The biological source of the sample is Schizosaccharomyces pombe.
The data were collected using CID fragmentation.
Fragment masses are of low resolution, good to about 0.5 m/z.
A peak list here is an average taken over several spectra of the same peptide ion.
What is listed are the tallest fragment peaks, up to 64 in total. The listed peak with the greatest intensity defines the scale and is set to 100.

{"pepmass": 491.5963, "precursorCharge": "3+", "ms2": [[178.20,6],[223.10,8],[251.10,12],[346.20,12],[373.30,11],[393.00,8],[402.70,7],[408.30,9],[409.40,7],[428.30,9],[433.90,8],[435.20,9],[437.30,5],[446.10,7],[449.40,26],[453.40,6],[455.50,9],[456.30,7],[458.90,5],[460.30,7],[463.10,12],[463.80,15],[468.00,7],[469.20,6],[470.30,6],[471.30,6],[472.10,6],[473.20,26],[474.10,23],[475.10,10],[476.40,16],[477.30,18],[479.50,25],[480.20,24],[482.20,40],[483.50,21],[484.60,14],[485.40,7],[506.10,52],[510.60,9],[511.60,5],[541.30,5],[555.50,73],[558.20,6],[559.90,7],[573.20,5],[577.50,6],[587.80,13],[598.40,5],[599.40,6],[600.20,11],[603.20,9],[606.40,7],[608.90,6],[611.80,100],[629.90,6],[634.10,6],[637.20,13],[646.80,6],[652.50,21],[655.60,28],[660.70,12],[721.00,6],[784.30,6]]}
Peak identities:
784.30  y6
393.00  y6(2+)
449.40  y7(2+)
506.10  y8(2+)
555.50  y9(2+)
611.80  y10(2+)
655.60  y11(2+)
251.10  b2
463.10  b4
346.20  b3-H2O
223.10  a2
Call: YSIVILDEVHER, probability 99%
Modified residues: none
Formula: C66H105N17O21
Calculated monoisotopic mass: 1471.7671 Da
Cleavages seen: 6 of 11
Protein match: Putative pre-mRNA-splicing factor ATP-dependent RNA helicase C20H4.09 (SPAC20H4.09, Q9HE06)
Taxon: Schizosaccharomyces pombe